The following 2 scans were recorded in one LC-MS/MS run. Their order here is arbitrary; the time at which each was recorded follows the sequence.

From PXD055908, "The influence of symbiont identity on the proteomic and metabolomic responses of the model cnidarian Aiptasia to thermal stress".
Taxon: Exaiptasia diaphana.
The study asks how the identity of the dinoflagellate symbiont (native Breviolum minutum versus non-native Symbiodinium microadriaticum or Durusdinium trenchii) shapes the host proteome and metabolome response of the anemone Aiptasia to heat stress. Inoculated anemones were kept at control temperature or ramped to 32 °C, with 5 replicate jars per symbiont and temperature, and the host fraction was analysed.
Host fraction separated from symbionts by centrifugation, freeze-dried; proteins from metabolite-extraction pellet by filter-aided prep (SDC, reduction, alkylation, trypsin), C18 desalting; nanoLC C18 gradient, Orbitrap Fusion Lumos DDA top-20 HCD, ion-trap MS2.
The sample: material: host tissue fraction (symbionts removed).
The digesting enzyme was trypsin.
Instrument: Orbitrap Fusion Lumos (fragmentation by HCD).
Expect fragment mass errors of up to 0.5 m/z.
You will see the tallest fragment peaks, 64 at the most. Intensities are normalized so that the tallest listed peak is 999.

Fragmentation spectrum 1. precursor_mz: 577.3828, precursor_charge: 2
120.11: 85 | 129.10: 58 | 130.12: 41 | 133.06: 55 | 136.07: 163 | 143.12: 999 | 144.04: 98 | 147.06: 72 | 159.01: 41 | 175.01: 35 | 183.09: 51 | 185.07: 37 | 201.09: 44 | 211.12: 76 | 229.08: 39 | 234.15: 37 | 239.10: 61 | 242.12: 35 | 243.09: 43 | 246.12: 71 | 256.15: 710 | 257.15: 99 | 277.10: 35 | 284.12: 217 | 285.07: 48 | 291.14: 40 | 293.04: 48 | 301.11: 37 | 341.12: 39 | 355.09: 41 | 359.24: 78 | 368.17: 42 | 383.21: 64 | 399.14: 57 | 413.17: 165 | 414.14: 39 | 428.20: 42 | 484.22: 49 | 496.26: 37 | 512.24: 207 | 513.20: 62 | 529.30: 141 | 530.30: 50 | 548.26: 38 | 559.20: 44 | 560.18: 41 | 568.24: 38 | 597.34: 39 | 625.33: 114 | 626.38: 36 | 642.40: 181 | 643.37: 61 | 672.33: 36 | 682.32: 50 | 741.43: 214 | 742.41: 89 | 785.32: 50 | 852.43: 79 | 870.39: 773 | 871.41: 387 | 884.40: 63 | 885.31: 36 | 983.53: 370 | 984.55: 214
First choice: [+57.0215]-ILEVIGLIVK [0.85]; or anything else [0.15]
Fragment annotation:
- 129.10: y1-18
- 143.12: a1
- 147.06: y1
- 229.08: y2-17
- 246.12: y2
- 256.15: a2
- 284.12: b2
- 359.24: y3
- 413.17: b3
- 414.14: b3 iso1
- 484.22: a4
- 512.24: b4
- 513.20: b4 iso1
- 529.30: y5
- 530.30: y5 iso1
- 597.34: a5
- 625.33: b5
- 626.38: b5 iso1
- 642.40: y6
- 643.37: y6 iso1
- 682.32: b6
- 741.43: y7
- 742.41: y7 iso1
- 852.43: y8-18
- 870.39: y8
- 871.41: y8 iso1
- 983.53: y9
- 984.55: y9 iso1
Elution time: 84.2 minutes

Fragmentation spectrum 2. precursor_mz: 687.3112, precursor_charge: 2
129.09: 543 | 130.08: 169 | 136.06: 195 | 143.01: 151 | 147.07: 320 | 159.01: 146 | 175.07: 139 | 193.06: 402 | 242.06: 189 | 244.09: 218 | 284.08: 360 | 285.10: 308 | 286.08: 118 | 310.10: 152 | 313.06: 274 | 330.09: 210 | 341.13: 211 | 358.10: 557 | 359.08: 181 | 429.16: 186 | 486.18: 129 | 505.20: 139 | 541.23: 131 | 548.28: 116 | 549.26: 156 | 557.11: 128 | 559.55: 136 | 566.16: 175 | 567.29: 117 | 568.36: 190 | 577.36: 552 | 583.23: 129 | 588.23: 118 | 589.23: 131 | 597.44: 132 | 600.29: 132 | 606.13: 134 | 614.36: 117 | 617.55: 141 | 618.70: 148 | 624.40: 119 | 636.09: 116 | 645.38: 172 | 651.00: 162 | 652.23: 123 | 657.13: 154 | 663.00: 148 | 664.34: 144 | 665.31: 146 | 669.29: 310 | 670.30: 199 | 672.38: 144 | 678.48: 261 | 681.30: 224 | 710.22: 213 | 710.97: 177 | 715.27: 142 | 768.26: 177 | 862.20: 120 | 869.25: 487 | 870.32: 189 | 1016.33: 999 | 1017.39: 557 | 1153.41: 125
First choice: [+57.0215]-YHFTSDQQYK [0.90]
Fragment annotation:
- 129.09: y1-18
- 136.06: imm. Y
- 147.07: y1
- 193.06: a1
- 310.10: y2
- 330.09: a2
- 341.13: y5^2+ or b2-17
- 358.10: b2
- 359.08: b2 iso1
- 505.20: b3
- 548.28: y4-18
- 549.26: y4-17
- 566.16: y4
- 577.36: y9^2+
- 588.23: b4-18
- 606.13: b4
- 665.31: a5
- 678.48: parent-18^2+
- 681.30: y5
- 768.26: y6
- 869.25: y7
- 870.32: y7 iso1
- 1016.33: y8
- 1017.39: y8 iso1
- 1153.41: y9
Elution time: 30.7 minutes